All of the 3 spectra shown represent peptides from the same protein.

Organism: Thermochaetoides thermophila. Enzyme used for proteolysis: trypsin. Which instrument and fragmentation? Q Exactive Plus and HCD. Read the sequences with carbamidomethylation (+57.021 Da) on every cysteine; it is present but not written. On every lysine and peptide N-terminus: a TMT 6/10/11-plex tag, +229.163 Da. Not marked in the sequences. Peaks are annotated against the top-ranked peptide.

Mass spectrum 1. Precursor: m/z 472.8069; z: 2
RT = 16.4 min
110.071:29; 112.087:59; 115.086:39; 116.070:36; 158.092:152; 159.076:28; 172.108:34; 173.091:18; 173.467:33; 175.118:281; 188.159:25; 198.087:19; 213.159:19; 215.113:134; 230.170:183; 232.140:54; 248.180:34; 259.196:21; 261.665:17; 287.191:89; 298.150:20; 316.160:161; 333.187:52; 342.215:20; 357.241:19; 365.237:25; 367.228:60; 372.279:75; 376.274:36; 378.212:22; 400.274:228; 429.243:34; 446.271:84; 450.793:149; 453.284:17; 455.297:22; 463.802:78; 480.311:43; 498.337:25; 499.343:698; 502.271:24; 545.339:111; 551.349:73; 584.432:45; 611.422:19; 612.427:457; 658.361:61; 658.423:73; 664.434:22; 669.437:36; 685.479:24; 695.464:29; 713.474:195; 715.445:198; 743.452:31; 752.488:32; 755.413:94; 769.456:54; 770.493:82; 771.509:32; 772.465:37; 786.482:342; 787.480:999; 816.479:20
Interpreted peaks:
- b3, 499.343
- b4, 612.427
- y1, 175.118
- b2, 400.274
- b5, 713.474
- intact tag, 230.170
- y3-NH3, 316.160
- y1-NH3, 158.092
- y2-NH3, 215.113
- y5, 545.339
- b1, 287.191
- y4, 446.271
- b6, 770.493
- precursor-H2O 2+, 463.802
- a2, 372.279
- y6, 658.423
- immonium R-NH3, 112.087
- y2, 232.140
- y3, 333.187
- a4, 584.432
- y4-NH3, 429.243
- b6-H2O, 752.488
- b5-H2O, 695.464
- internal TG, 159.076
- a5, 685.479
- a1, 259.196
- internal LV, 213.159
Proposed peptides:
#1 GLVITGR, confident, 99%
Probably mixed in: HIALPGVQAQR (3+, m/z 473.62): b2 480.311, y4 502.271, b3 551.349, y6 658.361, b4 664.434, y7 755.413

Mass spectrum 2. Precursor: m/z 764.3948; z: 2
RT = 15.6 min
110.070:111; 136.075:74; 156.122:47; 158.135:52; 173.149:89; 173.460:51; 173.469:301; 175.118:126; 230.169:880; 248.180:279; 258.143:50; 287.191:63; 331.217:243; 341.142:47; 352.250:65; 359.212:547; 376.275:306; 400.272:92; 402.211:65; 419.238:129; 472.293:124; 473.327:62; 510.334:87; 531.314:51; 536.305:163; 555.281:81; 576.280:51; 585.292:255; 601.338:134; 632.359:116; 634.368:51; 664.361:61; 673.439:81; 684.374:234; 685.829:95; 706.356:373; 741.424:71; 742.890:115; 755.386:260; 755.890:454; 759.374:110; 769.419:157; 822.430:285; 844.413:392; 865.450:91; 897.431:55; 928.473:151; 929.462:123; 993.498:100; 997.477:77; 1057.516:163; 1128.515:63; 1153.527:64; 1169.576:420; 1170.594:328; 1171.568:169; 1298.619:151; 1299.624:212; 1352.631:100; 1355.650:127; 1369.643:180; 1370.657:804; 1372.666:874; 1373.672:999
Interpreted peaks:
- intact tag, 230.169
- precursor-H2O 2+ iso1, 755.890
- precursor-H2O 2+, 755.386
- b5, 769.419
- y3, 419.238
- y1, 175.118
- b4, 632.359
- immonium H, 110.070
- y6, 759.374
- b2, 400.272
- b8 2+, 555.281
- y8, 997.477
- a5, 741.424
- y3-NH3, 402.211
- b1, 287.191
- y9, 1128.515
- b3, 531.314
Proposed peptides:
#1 GIMTHPNEPFR, fairly confident, 90%

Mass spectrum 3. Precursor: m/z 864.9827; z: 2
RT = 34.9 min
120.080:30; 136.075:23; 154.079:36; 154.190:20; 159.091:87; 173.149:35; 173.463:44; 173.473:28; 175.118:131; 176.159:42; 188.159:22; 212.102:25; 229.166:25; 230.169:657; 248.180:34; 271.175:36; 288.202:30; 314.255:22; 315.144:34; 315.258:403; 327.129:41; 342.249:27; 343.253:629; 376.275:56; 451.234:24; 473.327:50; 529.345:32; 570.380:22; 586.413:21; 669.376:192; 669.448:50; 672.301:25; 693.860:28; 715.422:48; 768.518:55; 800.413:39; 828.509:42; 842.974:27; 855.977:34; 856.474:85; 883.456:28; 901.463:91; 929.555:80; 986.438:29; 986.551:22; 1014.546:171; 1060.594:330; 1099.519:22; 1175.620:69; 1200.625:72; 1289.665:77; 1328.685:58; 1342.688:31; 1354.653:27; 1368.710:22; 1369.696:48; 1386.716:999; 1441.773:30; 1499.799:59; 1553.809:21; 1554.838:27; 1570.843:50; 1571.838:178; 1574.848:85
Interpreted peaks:
- y11, 1386.716
- intact tag, 230.169
- b1, 343.253
- a1, 315.258
- y8, 1060.594
- b4, 669.376
- b7, 1014.546
- y1, 175.118
- b6, 901.463
- immonium W, 159.091
- precursor-NH3 2+, 856.474
- y7, 929.555
- y10, 1289.665
- b8, 1200.625
- y9, 1175.620
- b9, 1328.685
- y11-NH3, 1369.696
- y5, 715.422
- y6, 828.509
- internal PND, 327.129
- b5, 800.413
- y2-NH3, 271.175
- precursor-H2O 2+, 855.977
- internal WQ, 315.144
- y4, 529.345
- b10, 1441.773
- y2, 288.202
- y11 2+, 693.860
- b6-H2O, 883.456
- b11, 1554.838
- internal PN, 212.102
- internal PNDMTL, 672.301
- a7, 986.551
- y11-H2O, 1368.710
Proposed peptides:
#1 LPNDMTLWQILR, confident, 99%

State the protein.
TUG ubiquitin-like domain-containing protein (CTHT_0054180, G0SBN2, Chaetomium thermophilum).

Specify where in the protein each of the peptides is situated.
LPNDMTLWQILR (96-107), GLVITGR (115-121), GIMTHPNEPFR (343-353).

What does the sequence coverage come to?
The covered part amounts to 30 of 474 residues (6%).